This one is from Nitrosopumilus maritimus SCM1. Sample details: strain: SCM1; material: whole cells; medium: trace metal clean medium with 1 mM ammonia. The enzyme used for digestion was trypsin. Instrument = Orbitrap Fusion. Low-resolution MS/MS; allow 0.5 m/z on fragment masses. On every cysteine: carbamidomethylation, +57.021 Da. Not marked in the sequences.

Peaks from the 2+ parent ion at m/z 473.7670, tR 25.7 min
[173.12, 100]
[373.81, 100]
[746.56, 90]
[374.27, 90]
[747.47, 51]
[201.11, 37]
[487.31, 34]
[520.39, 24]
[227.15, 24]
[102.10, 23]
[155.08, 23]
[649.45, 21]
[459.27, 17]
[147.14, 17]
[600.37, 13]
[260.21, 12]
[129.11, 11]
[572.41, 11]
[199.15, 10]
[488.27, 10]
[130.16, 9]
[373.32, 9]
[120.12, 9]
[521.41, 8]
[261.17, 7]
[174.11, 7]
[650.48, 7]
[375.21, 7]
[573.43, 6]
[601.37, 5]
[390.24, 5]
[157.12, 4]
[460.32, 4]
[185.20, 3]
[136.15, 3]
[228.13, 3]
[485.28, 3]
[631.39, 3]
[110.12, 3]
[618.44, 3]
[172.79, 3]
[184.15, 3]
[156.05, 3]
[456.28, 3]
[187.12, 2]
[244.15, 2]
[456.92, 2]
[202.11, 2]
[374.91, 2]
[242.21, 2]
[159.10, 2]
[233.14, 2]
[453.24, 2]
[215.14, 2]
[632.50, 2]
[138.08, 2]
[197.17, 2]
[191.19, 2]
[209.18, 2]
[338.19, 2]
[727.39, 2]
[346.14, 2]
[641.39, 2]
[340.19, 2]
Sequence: AEPEFLLK
Reliability: 99%
Modified residues: none | Elemental formula: C45H71N9O13 | Intensity explained: 57% | Measured neutral mass: 945.519 Da | Residues whose order the peaks leave open: A1-E2
Interpreted peaks:
173.12: a2
373.81: y6++
746.56: y6
747.47: y6 isotope
201.11: b2
520.39: y4
649.45: y5
147.14: y1
260.21: y2
129.11: y1-H2O
373.32: y3
120.12: F immonium
521.41: y4 isotope
650.48: y5 isotope
631.39: y5-H2O
242.21: y2-H2O